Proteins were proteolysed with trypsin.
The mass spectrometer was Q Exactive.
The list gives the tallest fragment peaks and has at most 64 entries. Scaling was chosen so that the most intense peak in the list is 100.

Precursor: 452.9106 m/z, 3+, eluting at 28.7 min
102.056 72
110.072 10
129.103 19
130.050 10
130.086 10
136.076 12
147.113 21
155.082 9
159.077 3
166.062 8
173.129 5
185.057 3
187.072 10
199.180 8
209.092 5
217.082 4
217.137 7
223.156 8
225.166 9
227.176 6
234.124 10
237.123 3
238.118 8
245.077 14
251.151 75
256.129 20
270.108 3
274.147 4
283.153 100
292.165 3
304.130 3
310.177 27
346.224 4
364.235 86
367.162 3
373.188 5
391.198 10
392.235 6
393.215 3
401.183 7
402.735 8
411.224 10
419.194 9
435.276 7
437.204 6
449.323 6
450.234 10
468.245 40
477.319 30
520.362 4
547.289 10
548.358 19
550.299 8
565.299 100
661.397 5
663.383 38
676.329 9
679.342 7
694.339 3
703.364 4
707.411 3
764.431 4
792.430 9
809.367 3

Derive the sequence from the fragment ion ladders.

The precursor's neutral mass is 1355.710 Da, given m/z 452.9106 and charge 3+.

y ladder, starting at 19.018 for water plus a proton, read from the C-terminus:
y1 147.113: +128.095 = K
y2 310.177: +163.064 = Y
y3 411.224: +101.047 = T
y4 468.245: +57.021 = G
y5 565.299: +97.054 = P
y6 694.339: +129.040 = E
y7 809.367: +115.028 = D
Remaining mass between the last y ion and MH+: 547.35 = an unread stretch

From a start of one proton (1.007), the b ions read from the N-terminal end:
b2 251.151: +250.144 = possibly H + L/I (order not shown)
b3 364.235: +113.084 = L/I
b4 477.319: +113.084 = L/I
b5 548.358: +71.039 = A
b6 663.383: +115.025 = D
b7 792.430: +129.047 = E

These steps get as far as (250.144 Da)LLADEPGTYK, leaving the gaps open. L = Leu or Ile.

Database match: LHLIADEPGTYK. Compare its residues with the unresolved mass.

Gap 250.144 -> LH (250.143)
Calculated mass 1355.709 Da; observed 1355.710 Da.

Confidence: secure, 99%
Peak identities:
* 102.056 = imm. E
* 110.072 = imm. H
* 129.103 = y1-H2O
* 130.086 = y1-NH3
* 136.076 = imm. Y
* 147.113 = y1
* 155.082 = int PG
* 159.077 = int GT
* 187.072 = int AD
* 199.180 = int LI-CO
* 217.082 = int DE-CO
* 223.156 = a2
* 227.176 = int LI
* 238.118 = int PGT-H2O
* 245.077 = int DE
* 251.151 = b2
* 256.129 = int PGT
* 274.147 = y5-H2O 2+
* 283.153 = y5 2+
* 292.165 = y2-H2O
* 310.177 = y2
* 346.224 = b3-H2O
* 364.235 = b3
* 393.215 = y3-H2O
* 411.224 = y3
* 419.194 = int PGTY
* 435.276 = int HLIA
* 449.323 = a4
* 450.234 = y4-H2O
* 468.245 = y4
* 477.319 = b4
* 520.362 = a5
* 547.289 = y5-H2O
* 548.358 = b5
* 565.299 = y5
* 663.383 = b6
* 676.329 = y6-H2O
* 694.339 = y6
* 764.431 = a7
* 792.430 = b7
* 809.367 = y7